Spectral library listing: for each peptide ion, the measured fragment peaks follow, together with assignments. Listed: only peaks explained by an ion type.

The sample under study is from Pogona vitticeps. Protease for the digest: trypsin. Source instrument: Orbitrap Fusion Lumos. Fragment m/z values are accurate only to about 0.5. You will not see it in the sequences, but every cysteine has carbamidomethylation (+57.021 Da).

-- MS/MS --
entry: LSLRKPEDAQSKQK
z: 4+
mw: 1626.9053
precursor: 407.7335
mass;I;Ion
505.88;9999;b9²⁺ or y13³⁺
499.87;4099;y13-H2O³⁺
490.25;2031;y4
403.43;1943;y3
470.52;1922;b4 or b8²⁺
385.41;929;y3-H2O
258.20;927;y2-NH3
173.18;922;a2
618.47;919;y5
689.42;900;y6
598.42;870;b5
201.19;688;b2
804.43;552;y7
275.25;541;y2
Conf.: very high, 99%

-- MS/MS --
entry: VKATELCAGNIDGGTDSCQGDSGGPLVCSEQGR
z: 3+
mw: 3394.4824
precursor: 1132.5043
mass;I;Ion
736.35;9999;y6
1159.64;6074;y11
1246.58;5927;y12
1045.63;4936;y9
835.42;4895;y7
1418.68;4790;y14
1102.53;4047;y10
1272.68;3540;b12
1176.30;3437;b24²⁺ or y23²⁺
1157.69;3142;b11
1361.67;2663;y13
1546.78;2361;y15
948.50;2196;y8
802.51;2132;b7
1084.60;2037;y10-H2O
873.49;1982;b8
576.30;1827;y5
1140.58;1706;b11-NH3
1602.82;1583;b16
902.49;1562;a9
1330.71;1494;b27²⁺
1027.54;1235;b10-NH3 or y9-H2O
Conf.: very high, 99%

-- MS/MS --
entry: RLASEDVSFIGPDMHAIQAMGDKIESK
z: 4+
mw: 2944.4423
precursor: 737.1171
mass;I;Ion
914.63;9999;y17²⁺
1005.52;4851;b9
971.21;4023;y18²⁺
886.17;3515;y16²⁺
719.22;3320;y6
858.50;3086;b8
672.32;2700;b6
840.45;2658;b8-H2O or y23³⁺
610.29;2073;y17³⁺ or y11²⁺
1044.69;1727;y19²⁺
771.49;1666;b7
720.38;1445;y6 M+1
714.38;1359;y13²⁺
591.17;1161;y16³⁺
907.53;1086;y8
780.28;1053;y14²⁺
1175.62;1006;b11
1118.65;986;b10
1106.60;842;y10
1290.71;783;y12
1219.63;684;y11
Conf.: very high, 99%

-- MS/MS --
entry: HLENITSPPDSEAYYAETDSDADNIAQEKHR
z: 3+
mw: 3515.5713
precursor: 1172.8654
mass;I;Ion
1361.77;9999;y24²⁺
1455.87;4267;y26²⁺
1383.66;3645;y12
995.54;3557;y8
795.55;3220;b7
1405.52;3183;y25²⁺
1391.70;3093;b13
1166.93;3020;precursor-H2O³⁺
768.51;2890;y6
1599.78;2842;y14
1633.94;2634;y29²⁺
1728.79;2483;y15
1063.78;2300;y18²⁺
1313.35;2095;y23²⁺
607.37;2077;b5
1498.65;1998;y13
1554.86;1926;b14
864.48;1739;y7-NH3 or a8
1181.74;1703;y10
1099.23;1507;y19²⁺
1320.57;1504;b12
1296.63;1448;y11
569.44;1366;y4
881.68;1346;y7
251.22;1343;b2
1191.67;1313;b11
692.55;1224;y12²⁺
591.38;1223;y10²⁺
494.36;1206;b4
708.41;1166;b6
498.43;1163;y8²⁺
Conf.: very high, 99%

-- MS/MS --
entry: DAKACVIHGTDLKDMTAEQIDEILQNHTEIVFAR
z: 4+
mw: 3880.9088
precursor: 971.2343
mass;I;Ion
1043.34;9999;b19²⁺
1327.82;9528;y11
1214.78;9042;y10
1086.80;8644;y9
1237.45;7628;y21²⁺
835.86;6075;y7
1114.21;5982;y19²⁺
1168.75;5570;b11
1684.91;4532;y14
905.74;3185;b17-H2O²⁺ or y23³⁺
1281.73;3091;b12
1440.84;3091;y12
979.26;2923;b18²⁺
1197.78;2500;y10-NH3
1494.53;2365;y26²⁺
837.03;2266;y7 M+1
1569.91;2113;y13
1358.06;2041;y23²⁺
879.20;1979;b16²⁺
1334.99;1766;b24²⁺
1797.94;1701;y15
1310.78;1588;y11-NH3
1093.65;1534;b29³⁺
1456.05;1380;b26²⁺
1398.96;1320;b25²⁺
1563.04;1206;y27²⁺
1552.93;1149;y13-NH3
1667.86;1068;y14-NH3
1409.81;1022;b13
1016.86;986;b27³⁺
952.46;975;b9
1263.79;972;b12-H2O
815.13;905;b22³⁺
Conf.: very high, 99%

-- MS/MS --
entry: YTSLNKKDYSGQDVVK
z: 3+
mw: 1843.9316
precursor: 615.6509
mass;I;Ion
791.15;9999;y14²⁺
841.72;6005;y15²⁺
609.88;3608;precursor-H2O³⁺
237.15;1831;a2
1010.51;1734;y9
732.43;1723;y7
750.91;1675;b13²⁺
747.56;1672;y13²⁺
691.08;1440;y12²⁺
1138.64;1321;y10
895.50;1299;y8
645.44;1152;y6
634.18;1118;y11²⁺
265.17;1016;b2
800.58;955;b14²⁺
738.58;855;y13-H2O²⁺
443.32;592;y4-NH3
246.25;561;y2
733.26;514;y7 M+1
Conf.: very high, 99%